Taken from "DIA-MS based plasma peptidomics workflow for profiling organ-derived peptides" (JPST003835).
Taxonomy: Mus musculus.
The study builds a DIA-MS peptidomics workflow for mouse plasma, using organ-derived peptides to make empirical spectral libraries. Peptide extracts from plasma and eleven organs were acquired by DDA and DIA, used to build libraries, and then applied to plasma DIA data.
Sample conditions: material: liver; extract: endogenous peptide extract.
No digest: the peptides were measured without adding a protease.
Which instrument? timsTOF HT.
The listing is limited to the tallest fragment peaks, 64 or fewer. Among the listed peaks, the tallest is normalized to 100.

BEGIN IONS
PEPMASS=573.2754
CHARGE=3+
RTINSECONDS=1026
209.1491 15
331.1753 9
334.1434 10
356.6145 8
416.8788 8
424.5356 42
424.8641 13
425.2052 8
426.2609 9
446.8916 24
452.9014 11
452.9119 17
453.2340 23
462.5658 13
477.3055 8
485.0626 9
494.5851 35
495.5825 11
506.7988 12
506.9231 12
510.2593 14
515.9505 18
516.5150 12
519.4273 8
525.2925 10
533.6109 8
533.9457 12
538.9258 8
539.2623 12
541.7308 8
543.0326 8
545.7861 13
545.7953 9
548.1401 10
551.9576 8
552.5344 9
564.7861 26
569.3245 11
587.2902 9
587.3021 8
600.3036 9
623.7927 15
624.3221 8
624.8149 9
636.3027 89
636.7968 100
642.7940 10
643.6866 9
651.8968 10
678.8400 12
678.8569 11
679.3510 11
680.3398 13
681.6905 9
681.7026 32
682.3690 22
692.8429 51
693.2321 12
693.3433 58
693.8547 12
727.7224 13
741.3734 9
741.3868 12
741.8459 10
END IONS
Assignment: HVTGRYAAYHDLPMS (fairly confident, 90%)
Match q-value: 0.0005; Protein match: Deoxyribose-phosphate aldolase (Dera, Q91YP3); Residues: 304-318; Neutral mass: 1716.804 Da; Residues the ladder does not order: H1-Y9, H10-D11, M14-S15
Assigned peaks:
636.3027	b11++
693.3433	b12++ 13C
692.8429	b12++
510.2593	b9++
334.1434	y3
741.3734	b13++